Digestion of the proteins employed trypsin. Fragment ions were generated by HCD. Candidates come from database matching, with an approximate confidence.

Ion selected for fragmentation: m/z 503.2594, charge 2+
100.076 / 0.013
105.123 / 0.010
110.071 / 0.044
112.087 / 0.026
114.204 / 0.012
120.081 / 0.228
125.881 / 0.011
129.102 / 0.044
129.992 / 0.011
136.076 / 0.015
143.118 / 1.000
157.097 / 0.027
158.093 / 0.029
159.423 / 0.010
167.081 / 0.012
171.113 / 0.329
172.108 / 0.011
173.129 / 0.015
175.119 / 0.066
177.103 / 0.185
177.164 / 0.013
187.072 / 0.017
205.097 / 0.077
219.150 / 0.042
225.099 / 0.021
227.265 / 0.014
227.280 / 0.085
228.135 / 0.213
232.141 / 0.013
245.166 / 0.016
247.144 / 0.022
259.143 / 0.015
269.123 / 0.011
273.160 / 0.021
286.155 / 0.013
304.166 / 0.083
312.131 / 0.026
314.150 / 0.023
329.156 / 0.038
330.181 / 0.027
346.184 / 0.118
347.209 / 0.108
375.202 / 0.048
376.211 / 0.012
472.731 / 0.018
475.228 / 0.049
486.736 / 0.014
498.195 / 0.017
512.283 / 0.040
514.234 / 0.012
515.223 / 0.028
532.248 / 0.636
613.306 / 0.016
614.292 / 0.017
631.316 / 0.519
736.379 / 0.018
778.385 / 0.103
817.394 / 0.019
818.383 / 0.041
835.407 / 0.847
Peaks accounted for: 112.087 is imm R-NH3; 120.081 is imm F; 129.102 is int(VG-CO); 143.118 is a2; 157.097 is int(VG); 158.093 is y1-NH3; 171.113 is b2; 175.119 is y1; 177.103 is int(GF-CO); 187.072 is int(GE); 205.097 is int(GF); 219.150 is int(FV-CO); 228.135 is b3; 232.141 is y2; 247.144 is int(FV); 304.166 is int(VGF); 329.156 is y3-NH3; 346.184 is y3; 347.209 is a4; 375.202 is b4; 475.228 is y4; 514.234 is y5-H2O; 515.223 is y5-NH3; 532.248 is y5; 613.306 is y6-H2O; 614.292 is y6-NH3; 631.316 is y6; 778.385 is y7; 817.394 is y8-H2O; 818.383 is y8-NH3; 835.407 is y8
Hits:
  AVGFVGENGR	confident
Chemical formula: C43H68N14O14 | Precursor mass error: +0.3 ppm | Matched intensity: 90% | Cleavages seen: 8 of 9 | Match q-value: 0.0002 | Stretches of unproven order: A1-V2